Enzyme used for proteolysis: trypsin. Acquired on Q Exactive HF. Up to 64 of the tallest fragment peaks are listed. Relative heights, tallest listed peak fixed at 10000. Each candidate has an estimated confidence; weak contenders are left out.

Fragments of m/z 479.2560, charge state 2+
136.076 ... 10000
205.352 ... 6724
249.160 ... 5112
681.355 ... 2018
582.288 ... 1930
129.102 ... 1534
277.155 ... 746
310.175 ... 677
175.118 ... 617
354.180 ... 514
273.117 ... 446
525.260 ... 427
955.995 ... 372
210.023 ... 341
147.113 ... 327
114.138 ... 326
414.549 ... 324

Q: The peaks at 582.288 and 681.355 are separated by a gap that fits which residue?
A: They sit 99.067 apart, and that matches valine (V) (residue mass 99.068).

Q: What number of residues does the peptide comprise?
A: A total of 9 residues.

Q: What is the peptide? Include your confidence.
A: YLVGSGAYK [0.99]

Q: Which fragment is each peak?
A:
ion	m/z
y1	147.113
y2	310.175
y6	582.288
y7	681.355
b2	277.155
y1-H2O	129.102
a2	249.160
internal GSGA	273.117
Imm-Y	136.076

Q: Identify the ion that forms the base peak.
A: m/z 136.076 = Imm-Y; the immonium ion of tyrosine.